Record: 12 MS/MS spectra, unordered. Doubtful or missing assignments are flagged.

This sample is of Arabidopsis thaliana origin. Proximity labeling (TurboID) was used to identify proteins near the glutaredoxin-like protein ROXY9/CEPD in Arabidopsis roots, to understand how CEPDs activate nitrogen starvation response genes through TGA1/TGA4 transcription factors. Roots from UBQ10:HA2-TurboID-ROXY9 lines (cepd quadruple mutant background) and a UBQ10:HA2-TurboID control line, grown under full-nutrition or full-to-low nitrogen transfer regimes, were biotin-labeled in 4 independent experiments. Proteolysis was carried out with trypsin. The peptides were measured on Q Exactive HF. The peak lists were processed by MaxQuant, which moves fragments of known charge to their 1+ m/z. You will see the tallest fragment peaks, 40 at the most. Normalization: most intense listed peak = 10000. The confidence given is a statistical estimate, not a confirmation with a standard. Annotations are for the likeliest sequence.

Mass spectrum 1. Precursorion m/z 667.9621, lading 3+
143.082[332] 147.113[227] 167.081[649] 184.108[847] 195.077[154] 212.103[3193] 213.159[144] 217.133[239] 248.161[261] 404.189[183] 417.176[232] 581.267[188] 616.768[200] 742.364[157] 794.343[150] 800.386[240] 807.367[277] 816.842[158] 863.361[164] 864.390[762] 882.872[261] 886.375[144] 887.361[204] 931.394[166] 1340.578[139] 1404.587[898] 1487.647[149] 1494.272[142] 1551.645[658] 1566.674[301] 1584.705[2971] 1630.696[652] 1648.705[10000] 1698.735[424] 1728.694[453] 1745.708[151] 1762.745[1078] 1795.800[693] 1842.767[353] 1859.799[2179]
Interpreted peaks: 147.113 = y1 +K, 248.161 = y2 +T, 581.267 = y4 +M(ox)W, 807.367 = y6 +PE, 404.189 = y6²⁺, 864.390 = y7 +G, 1404.587 = y12, 1551.645 = y13 +F, 1648.705 = y14 +P, 1762.745 = y15 +N, 1859.799 = y16 +P, 143.082 = b2 +AA, 863.361 = b9, 800.386 = y7-CH4SO, 1340.578 = y12-CH4SO, 1487.647 = y13-CH4SO, 1584.705 = y14-CH4SO, 1630.696 = y14-H2O, 1745.708 = y15-NH3, 1795.800 = y16-CH4SO, 1842.767 = y16-NH3, 184.108 = PN-CO internal, 212.103 = PN internal
Sequences that fit:
  AAPNPFGDAFQGPEM(ox)WTK with a sodium ion in place of a proton (+21.982 Da); the site is not settled - 80%
  AAPNPFGDAFQGPEMW(ox)TK plus a sodium ion in place of a proton (+21.982 Da), site not determined - 10%

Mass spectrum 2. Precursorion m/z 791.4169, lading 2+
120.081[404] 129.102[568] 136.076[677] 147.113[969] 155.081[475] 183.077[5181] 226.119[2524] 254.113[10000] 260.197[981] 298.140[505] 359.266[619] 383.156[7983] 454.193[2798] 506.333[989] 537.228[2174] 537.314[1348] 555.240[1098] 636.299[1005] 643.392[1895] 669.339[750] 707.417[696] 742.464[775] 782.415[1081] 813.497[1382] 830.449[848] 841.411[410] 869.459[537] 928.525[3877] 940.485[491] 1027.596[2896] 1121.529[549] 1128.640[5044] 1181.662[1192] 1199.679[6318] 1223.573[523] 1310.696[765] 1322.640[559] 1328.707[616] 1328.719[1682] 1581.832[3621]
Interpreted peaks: 147.113 = y1 +K, 260.197 = y2 +L, 359.266 = y3 +V, 506.333 = y4 +F, 643.392 = y5 +H, 742.464 = y6 +V, 813.497 = y7 +A, 928.525 = y8 +D, 1027.596 = y9 +V, 1128.640 = y10 +T, 1199.679 = y11 +A, 1328.719 = y12 +E, 183.077 = b2 +(fo)-GP, 254.113 = b3 +A, 383.156 = b4 +E, 454.193 = b5 +A, 555.240 = b6 +T, 1223.573 = b12, 1322.640 = b13 +V, 129.102 = y1-H2O, 1181.662 = y11-H2O, 537.228 = b6-H2O, 636.299 = b7-H2O, 155.081 = a2, 226.119 = a3, 782.415 = precursor-H2O²⁺, 1581.832 = precursor, 298.140 = PAE internal, 120.081 = immonium F
Sequences that fit:
  (fo)-GPAEATVDAVHFVLK - 90%
Monoisotopic mass: 1580.8199 Da

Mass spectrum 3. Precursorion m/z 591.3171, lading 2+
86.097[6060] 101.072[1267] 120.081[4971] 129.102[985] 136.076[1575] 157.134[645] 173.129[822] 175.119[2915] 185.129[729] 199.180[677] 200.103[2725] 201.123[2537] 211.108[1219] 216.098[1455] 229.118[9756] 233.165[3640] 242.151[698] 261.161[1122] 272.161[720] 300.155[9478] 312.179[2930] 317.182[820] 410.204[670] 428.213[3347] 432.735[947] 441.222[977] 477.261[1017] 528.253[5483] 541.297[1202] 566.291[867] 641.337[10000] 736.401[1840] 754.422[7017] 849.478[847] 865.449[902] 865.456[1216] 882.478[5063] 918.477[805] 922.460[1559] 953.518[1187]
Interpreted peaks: 175.119 = y1 +R, 312.179 = y2 +H, 441.222 = y3 +E, 528.253 = y4 +S, 641.337 = y5 +L, 754.422 = y6 +I, 882.478 = y7 +Q, 953.518 = y8 +A, 477.261 = y8²⁺, 229.118 = b2 +(fo)-SL, 300.155 = b3 +A, 428.213 = b4 +Q, 541.297 = b5 +I, 865.456 = y7-NH3, 432.735 = y7-H2O²⁺, 211.108 = b2-H2O, 410.204 = b4-H2O, 201.123 = a2, 272.161 = a3, 157.134 = LA-CO internal, 185.129 = LA internal, 200.103 = AQ internal, 242.151 = QI internal, 86.097 = immonium L/I, 101.072 = immonium Q
Sequences that fit:
  (fo)-SLAQILSEHR - 70%
  S(fo)LAQILSEHR - 15%

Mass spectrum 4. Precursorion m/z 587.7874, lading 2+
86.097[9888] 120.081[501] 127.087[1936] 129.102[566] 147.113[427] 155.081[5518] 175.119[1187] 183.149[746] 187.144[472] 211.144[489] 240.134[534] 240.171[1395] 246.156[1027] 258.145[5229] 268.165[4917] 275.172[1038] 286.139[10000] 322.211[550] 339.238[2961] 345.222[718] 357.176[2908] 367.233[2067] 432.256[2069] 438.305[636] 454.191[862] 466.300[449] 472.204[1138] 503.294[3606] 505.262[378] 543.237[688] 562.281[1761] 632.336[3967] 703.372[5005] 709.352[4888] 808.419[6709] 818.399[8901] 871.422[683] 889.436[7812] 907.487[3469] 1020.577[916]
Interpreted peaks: 175.119 = y1 +R, 246.156 = y2 +A, 345.222 = y3 +V, 432.256 = y4 +S, 503.294 = y5 +A, 632.336 = y6 +E, 703.372 = y7 +A, 818.399 = y8 +D, 889.436 = y9 +A, 286.139 = b3 +(fo)-SGL, 357.176 = b4 +A, 472.204 = b5 +D, 543.237 = b6 +A, 871.422 = y9-H2O, 454.191 = b5-H2O, 258.145 = a3, 86.097 = immonium L/I
Sequences that fit:
  (fo)-SGLADAEASVAR - 65%
  S(fo)GLADAEASVAR - 20%

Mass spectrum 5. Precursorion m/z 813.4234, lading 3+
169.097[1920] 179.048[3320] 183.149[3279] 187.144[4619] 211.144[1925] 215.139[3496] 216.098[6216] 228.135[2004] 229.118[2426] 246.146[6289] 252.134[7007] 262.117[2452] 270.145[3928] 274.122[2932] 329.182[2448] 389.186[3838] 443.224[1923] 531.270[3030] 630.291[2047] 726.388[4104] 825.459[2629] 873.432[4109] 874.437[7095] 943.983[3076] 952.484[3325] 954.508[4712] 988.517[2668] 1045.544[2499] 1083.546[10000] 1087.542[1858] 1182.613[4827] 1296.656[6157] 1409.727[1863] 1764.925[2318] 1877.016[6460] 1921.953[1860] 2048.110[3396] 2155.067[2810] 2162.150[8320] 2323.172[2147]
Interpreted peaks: 726.388 = y6, 825.459 = y7 +V, 954.508 = y8 +E, 1083.546 = y9 +E, 1182.613 = y10 +V, 1296.656 = y11 +N, 1409.727 = y12 +L, 329.182 = TNL internal, 443.224 = TNLN internal
Sequences that fit:
  FFETSAKTNLNVEEVFFSIGR with an M+3 precursor - 85%
Monoisotopic mass: 2434.2169 Da

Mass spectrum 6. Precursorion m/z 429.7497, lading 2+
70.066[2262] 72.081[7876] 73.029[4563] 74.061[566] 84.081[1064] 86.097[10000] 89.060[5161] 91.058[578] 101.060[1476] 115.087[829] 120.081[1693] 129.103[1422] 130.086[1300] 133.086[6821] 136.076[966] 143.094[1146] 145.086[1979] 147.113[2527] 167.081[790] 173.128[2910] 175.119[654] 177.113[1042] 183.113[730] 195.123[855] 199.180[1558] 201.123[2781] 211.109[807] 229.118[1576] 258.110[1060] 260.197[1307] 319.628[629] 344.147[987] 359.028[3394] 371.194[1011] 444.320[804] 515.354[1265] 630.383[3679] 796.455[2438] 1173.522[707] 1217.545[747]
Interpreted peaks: 147.113 = y1 +K, 260.197 = y2 +I, 444.320 = y4 +AL, 515.354 = y5 +A, 630.383 = y6 +D, 229.118 = b2 +(fo)-TV, 344.147 = b3 +D, 129.103 = y1-H2O, 130.086 = y1-NH3, 211.109 = b2-H2O, 201.123 = a2, 258.110 = DAA internal, 371.194 = DAAL internal, 72.081 = immonium V, 74.061 = immonium T, 84.081 = immonium K-NH3, 86.097 = immonium L/I
Sequences that fit:
  (fo)-TVDAALIK - 60%
  T(fo)VDAALIK - 25%

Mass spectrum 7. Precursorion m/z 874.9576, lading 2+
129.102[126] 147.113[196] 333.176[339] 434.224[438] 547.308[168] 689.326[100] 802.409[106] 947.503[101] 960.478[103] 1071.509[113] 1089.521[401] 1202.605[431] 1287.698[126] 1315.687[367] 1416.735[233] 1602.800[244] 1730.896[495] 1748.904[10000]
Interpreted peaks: 147.113 = y1 +K, 333.176 = y3 +GE, 434.224 = y4 +T, 547.308 = y5 +L, 947.503 = y9, 689.326 = b5, 802.409 = b6 +L, 960.478 = b8 +GT, 1089.521 = b9 +E, 1202.605 = b10 +L, 1315.687 = b11 +L, 1416.735 = b12 +T, 1602.800 = b14 +GE, 129.102 = y1-H2O, 1071.509 = b9-H2O, 1287.698 = a11, 1748.904 = precursor
Sequences that fit:
  (fo)-FVREELGTELLTGEK - 55%

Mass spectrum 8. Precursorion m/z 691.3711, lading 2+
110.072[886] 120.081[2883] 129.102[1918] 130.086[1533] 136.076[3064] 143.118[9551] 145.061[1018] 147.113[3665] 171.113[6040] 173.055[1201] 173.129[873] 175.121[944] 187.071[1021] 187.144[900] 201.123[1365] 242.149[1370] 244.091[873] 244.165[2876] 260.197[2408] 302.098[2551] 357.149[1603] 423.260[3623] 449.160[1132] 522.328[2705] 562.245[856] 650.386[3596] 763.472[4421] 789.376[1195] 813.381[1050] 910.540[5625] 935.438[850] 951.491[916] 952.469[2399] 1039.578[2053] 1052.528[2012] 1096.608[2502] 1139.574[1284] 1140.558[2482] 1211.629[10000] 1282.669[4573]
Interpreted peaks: 147.113 = y1 +K, 260.197 = y2 +L, 423.260 = y3 +Y, 522.328 = y4 +V, 650.386 = y5 +Q, 763.472 = y6 +L, 910.540 = y7 +F, 1039.578 = y8 +E, 1096.608 = y9 +G, 1211.629 = y10 +N(deam), 1282.669 = y11 +A, 171.113 = b2 +VA, 129.102 = y1-H2O, 130.086 = y1-NH3, 143.118 = a2, 145.061 = N(deam)G-CO internal, 173.055 = N(deam)G internal, 187.071 = AN(deam) internal, 242.149 = LQ internal, 244.091 = AN(deam)G internal, 302.098 = N(deam)GE internal, 120.081 = immonium F, 136.076 = immonium Y
Sequences that fit:
  VAN(deam)GEFLQVYLK - 99%
Monoisotopic mass: 1380.7289 Da

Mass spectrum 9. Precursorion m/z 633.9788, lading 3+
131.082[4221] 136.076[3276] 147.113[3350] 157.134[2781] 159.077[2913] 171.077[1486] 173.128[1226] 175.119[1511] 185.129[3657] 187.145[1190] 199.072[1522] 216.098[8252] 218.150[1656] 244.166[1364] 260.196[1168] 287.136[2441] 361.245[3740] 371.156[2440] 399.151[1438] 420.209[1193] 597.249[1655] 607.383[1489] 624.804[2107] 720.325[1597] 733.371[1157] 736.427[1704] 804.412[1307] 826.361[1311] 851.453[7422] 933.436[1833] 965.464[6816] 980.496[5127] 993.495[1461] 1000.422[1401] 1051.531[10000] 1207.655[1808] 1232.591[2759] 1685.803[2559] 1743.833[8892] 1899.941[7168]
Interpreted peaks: 147.113 = y1 +K, 218.150 = y2 +A, 980.496 = y8, 1051.531 = y9 +A, 136.076 = immonium Y
Sequences that fit:
  (fo)-FSYASHKAVNEYKEAK - 20%
  FS(fo)YASHKAVNEYKEAK - 10%
  FSYAS(fo)HKAVNEYKEAK - 10%

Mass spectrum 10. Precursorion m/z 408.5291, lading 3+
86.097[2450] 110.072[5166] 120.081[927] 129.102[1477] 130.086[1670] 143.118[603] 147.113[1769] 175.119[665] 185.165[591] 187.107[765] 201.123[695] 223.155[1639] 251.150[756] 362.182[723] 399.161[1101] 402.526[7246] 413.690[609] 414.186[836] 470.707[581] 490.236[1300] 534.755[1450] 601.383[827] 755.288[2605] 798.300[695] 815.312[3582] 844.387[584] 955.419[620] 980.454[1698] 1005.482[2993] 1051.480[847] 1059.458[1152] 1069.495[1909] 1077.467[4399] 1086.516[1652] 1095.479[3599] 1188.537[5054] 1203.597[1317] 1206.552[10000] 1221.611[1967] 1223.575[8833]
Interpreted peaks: 147.113 = y1 +K, 844.387 = y7, 1086.516 = y9 +IE, 251.150 = b2 +HI, 1077.467 = b9, 129.102 = y1-H2O, 130.086 = y1-NH3, 413.690 = y7-H2O²⁺, 414.186 = y7-NH3²⁺, 955.419 = y8-H2O, 1069.495 = y9-NH3, 534.755 = y9-H2O²⁺, 362.182 = b3-H2O, 1059.458 = b9-H2O, 223.155 = a2, 402.526 = precursor-H2O³⁺, 1223.575 = precursor, 86.097 = immonium L/I, 110.072 = immonium H, 120.081 = immonium F
Sequences that fit:
  HIEVQIFGDK, carrying a calcium ion in place of two protons (+37.947 Da) at an undetermined site - 40%

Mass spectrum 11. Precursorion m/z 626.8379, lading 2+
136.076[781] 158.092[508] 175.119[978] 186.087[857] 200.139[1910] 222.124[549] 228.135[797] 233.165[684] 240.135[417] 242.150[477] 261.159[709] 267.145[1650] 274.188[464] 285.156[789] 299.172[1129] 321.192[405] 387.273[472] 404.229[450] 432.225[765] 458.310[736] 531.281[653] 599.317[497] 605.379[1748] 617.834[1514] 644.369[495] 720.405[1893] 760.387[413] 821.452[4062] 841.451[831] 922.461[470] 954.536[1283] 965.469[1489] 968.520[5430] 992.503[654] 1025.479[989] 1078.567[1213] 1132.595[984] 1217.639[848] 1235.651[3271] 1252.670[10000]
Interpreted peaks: 175.119 = y1 +R, 274.188 = y2 +V, 387.273 = y3 +L, 458.310 = y4 +A, 605.379 = y5 +F, 720.405 = y6 +D, 821.452 = y7 +T, 968.520 = y8 +F, 285.156 = b2 +(fo)-KQ, 432.225 = b3 +F, 1078.567 = b9, 158.092 = y1-NH3, 267.145 = b2-H2O, 404.229 = a3, 617.834 = precursor-H2O²⁺, 1252.670 = precursor
Sequences that fit:
  (fo)-KQFTDFALVR - 60%
  K(fo)QFTDFALVR - 25%

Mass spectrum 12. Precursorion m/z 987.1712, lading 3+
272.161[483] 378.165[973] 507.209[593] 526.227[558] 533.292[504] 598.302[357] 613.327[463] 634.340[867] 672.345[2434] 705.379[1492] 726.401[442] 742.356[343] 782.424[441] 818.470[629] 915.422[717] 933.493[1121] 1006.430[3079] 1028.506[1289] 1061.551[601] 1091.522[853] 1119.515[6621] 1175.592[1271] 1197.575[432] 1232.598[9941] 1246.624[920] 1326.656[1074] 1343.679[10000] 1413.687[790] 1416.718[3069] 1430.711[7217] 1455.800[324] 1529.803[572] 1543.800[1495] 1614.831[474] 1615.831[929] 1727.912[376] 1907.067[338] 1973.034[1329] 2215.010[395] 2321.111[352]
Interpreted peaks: 533.292 = y5, 634.340 = y6 +T, 705.379 = y7 +A, 818.470 = y8 +I, 933.493 = y9 +D, 1061.551 = y10 +Q, 1175.592 = y11 +N, 1246.624 = y12 +A, 1343.679 = y13 +P, 672.345 = y13²⁺, 1430.711 = y14 +S, 1543.800 = y15 +I, 1614.831 = y16 +A, 1727.912 = y17 +L, 378.165 = b3 +(fo)-SYV, 507.209 = b4 +E, 1006.430 = b8, 1119.515 = b9 +I, 1232.598 = b10 +I, 1416.718 = b12 +LA, 1529.803 = b13 +I, 1326.656 = y13-NH3, 1413.687 = y14-NH3, 1091.522 = a9, 272.161 = AIS internal, 526.227 = PANQD internal, 598.302 = PNC(cam)II internal
Sequences that fit:
  (fo)-SYVEKPNC(cam)IILAISPANQDIATSDAIK - 80%
  S(fo)YVEKPNC(cam)IILAISPANQDIATSDAIK - 5%